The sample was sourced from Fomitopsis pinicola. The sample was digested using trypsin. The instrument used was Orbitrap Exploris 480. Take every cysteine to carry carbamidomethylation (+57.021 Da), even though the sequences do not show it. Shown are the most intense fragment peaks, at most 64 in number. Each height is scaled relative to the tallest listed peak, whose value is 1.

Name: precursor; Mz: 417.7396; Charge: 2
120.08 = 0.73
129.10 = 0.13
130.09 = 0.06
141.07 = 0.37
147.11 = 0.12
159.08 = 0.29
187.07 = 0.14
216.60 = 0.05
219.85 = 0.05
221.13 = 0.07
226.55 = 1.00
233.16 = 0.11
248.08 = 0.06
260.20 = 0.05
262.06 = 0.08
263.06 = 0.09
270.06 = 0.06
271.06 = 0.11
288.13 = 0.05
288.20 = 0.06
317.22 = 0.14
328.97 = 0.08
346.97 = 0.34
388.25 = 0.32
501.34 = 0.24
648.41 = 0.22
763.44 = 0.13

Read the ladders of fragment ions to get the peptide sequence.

A neutral mass of 833.465 Da follows from the precursor at m/z 417.7396 with charge 2+.

In the y series, reading runs from the C-terminus and begins at water plus a proton (19.018):
y1 147.11: +128.09 = K
y2 260.20: +113.09 = L/I
y3 317.22: +57.02 = G
y4 388.25: +71.03 = A
y5 501.34: +113.09 = L/I
y6 648.41: +147.07 = F
y7 763.44: +115.03 = D
From the end of the y ladder to the whole peptide (MH+): 71.03 = A

The matching peptide is ADFLAGLK; 833.465 Da is its calculated mass. The mass differences alone cannot distinguish L from I.

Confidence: 99%
Identified fragments:
120.08 imm F
129.10 y1-H2O
130.09 y1-NH3
147.11 y1
159.08 a2
187.07 b2
260.20 y2
317.22 y3
388.25 y4
501.34 y5
648.41 y6
763.44 y7